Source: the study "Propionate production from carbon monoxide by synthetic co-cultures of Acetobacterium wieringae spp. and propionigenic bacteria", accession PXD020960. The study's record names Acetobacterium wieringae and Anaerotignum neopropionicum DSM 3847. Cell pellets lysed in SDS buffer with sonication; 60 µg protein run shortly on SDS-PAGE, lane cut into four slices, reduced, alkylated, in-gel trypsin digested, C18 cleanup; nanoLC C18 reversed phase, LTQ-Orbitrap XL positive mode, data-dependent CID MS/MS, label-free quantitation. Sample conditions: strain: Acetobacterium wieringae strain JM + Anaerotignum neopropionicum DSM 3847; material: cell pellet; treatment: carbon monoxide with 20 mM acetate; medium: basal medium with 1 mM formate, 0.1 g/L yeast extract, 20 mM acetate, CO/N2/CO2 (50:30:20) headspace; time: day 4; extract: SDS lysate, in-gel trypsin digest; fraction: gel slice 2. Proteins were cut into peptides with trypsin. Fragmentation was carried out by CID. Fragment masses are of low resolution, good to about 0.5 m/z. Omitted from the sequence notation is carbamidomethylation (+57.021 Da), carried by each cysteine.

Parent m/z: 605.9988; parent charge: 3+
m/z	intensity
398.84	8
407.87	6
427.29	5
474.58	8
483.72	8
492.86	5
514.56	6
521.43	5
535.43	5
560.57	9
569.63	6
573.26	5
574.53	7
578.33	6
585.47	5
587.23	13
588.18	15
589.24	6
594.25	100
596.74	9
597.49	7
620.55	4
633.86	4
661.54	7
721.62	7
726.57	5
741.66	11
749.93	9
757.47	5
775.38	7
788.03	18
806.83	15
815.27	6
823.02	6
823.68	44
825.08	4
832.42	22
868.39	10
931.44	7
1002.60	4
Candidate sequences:
* QITDKLDAVGNTTAAIGK (99%)
Calculated monoisotopic mass: 1814.9738 Da
Error: +0.4 ppm
Intensity explained: 27%
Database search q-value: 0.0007
Neutral mass: 1814.975 Da
Order not fixed by the main ion series: Q1-I2, T3-D7, T12-I16, G17-K18
Interpreted peaks: y9 832.42; y16++ 788.03; b16++ 806.83; b15-H2O++ or b15-NH3++ 741.66; b8-NH3 868.39; b9-H2O++ 483.72; y8 775.38; y10 931.44; b11++ 578.33; y8-H2O 757.47; b10++ 521.43; y11 1002.60